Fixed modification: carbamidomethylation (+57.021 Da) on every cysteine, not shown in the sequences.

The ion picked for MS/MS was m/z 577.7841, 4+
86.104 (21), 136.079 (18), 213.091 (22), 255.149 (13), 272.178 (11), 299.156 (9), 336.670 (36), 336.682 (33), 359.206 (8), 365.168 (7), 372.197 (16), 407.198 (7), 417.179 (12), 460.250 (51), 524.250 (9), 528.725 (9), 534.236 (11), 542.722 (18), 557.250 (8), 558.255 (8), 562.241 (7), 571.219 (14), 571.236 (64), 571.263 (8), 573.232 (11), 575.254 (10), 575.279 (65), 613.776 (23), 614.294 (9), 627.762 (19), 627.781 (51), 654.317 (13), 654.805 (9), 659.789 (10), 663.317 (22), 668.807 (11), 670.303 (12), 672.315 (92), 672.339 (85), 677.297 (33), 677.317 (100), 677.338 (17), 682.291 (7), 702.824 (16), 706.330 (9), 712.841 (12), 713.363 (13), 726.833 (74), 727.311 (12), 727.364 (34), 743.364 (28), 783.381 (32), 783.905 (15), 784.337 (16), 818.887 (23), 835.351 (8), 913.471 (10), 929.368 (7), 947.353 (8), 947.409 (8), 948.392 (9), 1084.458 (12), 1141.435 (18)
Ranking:
  SGYHQSASEHGLVVIAPDTSPR: confident
Modified residues: none
Monoisotopic mass: 2307.1244 Da
Matched intensity: 50%
Cleavages seen: 11 of 21
Protein match: S-formylglutathione hydrolase (ESD, P10768)
Position in protein: 65-86
Organism: Homo sapiens
Precursor neutral mass: 2307.107 Da
Marked peaks: y3+ (359.206) | y4+ (460.250) | y5+ (575.279) | y6+ (672.339) | y6++ (336.670) | y7+ (743.364) | b5+ (573.232) | b10+ (1084.458) | b10++ (542.722) | b11++ (571.236) | b12++ (627.781) | b13++ (677.317) | b14++ (726.833) | b15++ (783.381) | y2-NH3+ (255.149) | y5-NH3+ (558.255) | y6-H2O+ (654.317) | b9-H2O+ (929.368) | b11-H2O++ (562.241) | b13-NH3++ (668.807)

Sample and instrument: Sample species: Homo sapiens. Recorded for this sample: strain: induced pluripotent stem cell line 606A1, passage 46; material: cell lysate. Digestion enzyme: trypsin. Instrument for these spectra: TripleTOF 5600.